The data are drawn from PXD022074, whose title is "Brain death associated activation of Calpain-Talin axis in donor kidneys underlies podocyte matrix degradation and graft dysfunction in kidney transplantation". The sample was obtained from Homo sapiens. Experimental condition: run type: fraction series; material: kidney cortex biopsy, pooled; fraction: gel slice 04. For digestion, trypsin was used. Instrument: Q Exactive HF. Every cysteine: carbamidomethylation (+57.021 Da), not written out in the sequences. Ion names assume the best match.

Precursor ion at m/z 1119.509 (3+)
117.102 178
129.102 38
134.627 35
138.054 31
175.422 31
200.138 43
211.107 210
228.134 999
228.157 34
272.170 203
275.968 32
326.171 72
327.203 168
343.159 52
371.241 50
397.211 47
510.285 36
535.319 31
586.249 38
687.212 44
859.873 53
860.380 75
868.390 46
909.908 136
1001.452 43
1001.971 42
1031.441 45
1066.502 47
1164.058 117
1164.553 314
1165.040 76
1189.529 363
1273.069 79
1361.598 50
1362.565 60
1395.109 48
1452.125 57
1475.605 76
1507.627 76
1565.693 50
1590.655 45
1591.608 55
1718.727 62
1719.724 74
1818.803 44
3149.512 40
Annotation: y2 at 272.170, y3 at 371.241, y7 at 868.390, y8 at 1031.441, y10 at 1189.529, y12 at 1361.598, y13 at 1475.605, y14 at 1590.655, y15 at 1718.727, y15++ at 859.873, y18++ at 1001.452, y21++ at 1164.058, b2 at 228.134, b3 at 327.203, b2-NH3 at 211.107, a2 at 200.138, internal PVE at 326.171, internal VQD at 343.159, internal PVEA at 397.211, y15++ M+1 at 860.380, y21++ M+1 at 1164.553, y15 M+1 at 1719.724
Assignment: VQVQDNEGCPVEALVKDNGN[+0.9840]GTYSCSYVPR (0.85)
Formula: C140H218N40O52S2; Monoisotopic mass: 3355.5085 Da; Organism: Homo sapiens; Measured neutral mass: 3355.505 Da